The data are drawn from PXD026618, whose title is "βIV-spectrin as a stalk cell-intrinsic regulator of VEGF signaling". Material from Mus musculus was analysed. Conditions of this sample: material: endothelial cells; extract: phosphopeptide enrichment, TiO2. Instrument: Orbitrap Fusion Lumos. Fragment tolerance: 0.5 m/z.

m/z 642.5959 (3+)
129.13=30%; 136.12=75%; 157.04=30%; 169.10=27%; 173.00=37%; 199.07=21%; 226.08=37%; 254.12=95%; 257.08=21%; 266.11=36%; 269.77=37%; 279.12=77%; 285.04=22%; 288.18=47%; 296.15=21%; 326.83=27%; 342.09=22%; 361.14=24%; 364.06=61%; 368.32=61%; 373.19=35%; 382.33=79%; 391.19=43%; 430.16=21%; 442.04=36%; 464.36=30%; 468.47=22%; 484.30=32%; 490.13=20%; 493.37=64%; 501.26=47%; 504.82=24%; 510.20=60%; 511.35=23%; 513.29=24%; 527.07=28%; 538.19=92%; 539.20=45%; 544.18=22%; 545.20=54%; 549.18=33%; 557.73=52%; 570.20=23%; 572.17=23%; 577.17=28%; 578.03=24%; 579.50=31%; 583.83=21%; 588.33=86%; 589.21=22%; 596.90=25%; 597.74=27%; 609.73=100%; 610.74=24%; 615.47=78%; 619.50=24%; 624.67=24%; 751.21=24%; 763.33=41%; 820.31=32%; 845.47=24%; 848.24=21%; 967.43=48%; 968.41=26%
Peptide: RPHFPQFS(ph)YSAS(ph)GRE
How sure: high, 95%
Modified residues: phosphorylation on S8 and phosphorylation on S12 | Chemical formula: C79H114N24O29P2 | Calculated mass: 1924.7659 Da | Error: -0.0 ppm | Explained intensity: 34% | Protein's organism: Mus musculus | Precursor neutral mass: 1924.766 Da | Residues whose order the peaks leave open: R1-P2, P5-Q6, F7-S12, G13-E15
Interpreted peaks: a1 (129.13), immonium Y (136.12), a2 (226.08), b2 (254.12), b4²⁺ (269.77), y3 (361.14), b6²⁺ (382.33), b3 (391.19), y4-H3PO4 (430.16), b8-H3PO4²⁺ or b12-H3PO4³⁺ (490.13), y5-H3PO4 (501.26), b4 (538.19), precursor-H3PO4³⁺ (609.73), b10-H3PO4²⁺ (615.47), y7-H3PO4 (751.21), b6 (763.33)